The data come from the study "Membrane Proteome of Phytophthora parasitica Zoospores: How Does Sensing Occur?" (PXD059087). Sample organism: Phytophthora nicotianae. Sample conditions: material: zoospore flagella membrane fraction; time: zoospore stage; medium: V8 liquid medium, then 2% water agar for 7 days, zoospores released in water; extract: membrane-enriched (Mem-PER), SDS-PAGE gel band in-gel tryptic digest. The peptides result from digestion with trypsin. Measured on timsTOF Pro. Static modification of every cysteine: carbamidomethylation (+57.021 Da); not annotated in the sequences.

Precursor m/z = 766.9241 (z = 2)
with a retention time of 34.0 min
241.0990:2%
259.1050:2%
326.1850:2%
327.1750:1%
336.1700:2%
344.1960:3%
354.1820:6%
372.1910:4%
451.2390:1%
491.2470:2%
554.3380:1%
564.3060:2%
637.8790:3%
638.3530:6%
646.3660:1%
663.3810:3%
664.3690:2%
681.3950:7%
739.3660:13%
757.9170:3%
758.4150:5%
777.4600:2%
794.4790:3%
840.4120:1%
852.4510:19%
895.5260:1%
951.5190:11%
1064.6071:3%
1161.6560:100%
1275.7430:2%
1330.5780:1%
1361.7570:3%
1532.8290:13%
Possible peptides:
- GNSLPLVITFSQEK (99%)
Chemical formula: C69H113N17O22
Theoretical neutral mass: 1531.8246 Da
Mass error: +5.9 ppm
Explained intensity: 90%
Precursor neutral mass: 1531.834 Da
Residues whose order the peaks leave open: G1-N2, S11-K14
Ions assigned: y4 491.25 | y6 739.37 | y7 852.45 | y8 951.52 | y9 1064.61 | y10 1161.66 | y11++ 637.88 | y12 1361.76 | b3 259.11 | b4 372.19 | b7 681.40 | b8 794.48 | b9 895.53 | b4-H2O 354.18 | b7-H2O 663.38 | b7-NH3 664.37 | b8-NH3 777.46 | a4 344.20 | precursor-H2O++ 757.92 | precursor-NH3++ 758.42 | precursor 1532.83